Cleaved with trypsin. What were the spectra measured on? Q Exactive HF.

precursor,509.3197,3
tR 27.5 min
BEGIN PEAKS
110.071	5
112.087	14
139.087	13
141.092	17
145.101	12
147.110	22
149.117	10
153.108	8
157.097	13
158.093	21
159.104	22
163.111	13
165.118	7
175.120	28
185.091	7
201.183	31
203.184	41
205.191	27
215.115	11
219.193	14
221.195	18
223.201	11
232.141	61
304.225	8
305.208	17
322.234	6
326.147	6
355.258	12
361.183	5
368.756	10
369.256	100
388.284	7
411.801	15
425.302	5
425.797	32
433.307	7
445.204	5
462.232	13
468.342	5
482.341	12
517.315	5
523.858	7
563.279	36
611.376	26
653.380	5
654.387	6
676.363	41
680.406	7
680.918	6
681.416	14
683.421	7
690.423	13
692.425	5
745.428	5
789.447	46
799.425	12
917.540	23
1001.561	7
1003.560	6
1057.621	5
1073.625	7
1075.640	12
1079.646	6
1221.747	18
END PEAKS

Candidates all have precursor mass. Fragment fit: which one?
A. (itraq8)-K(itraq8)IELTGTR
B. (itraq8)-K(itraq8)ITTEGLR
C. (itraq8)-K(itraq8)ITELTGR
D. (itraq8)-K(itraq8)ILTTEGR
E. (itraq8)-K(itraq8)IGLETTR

D.

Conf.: 99%
Annotated peaks:
175.120 y1
232.141 y2
361.183 y3
462.232 y4
563.279 y5
676.363 y6
789.447 y7
369.256 b1(2+)
425.797 b2(2+)
482.341 b3(2+)
158.093 y1-17
215.115 y2-17
445.204 y4-17
523.858 b4-18(2+)
112.087 immonium R-17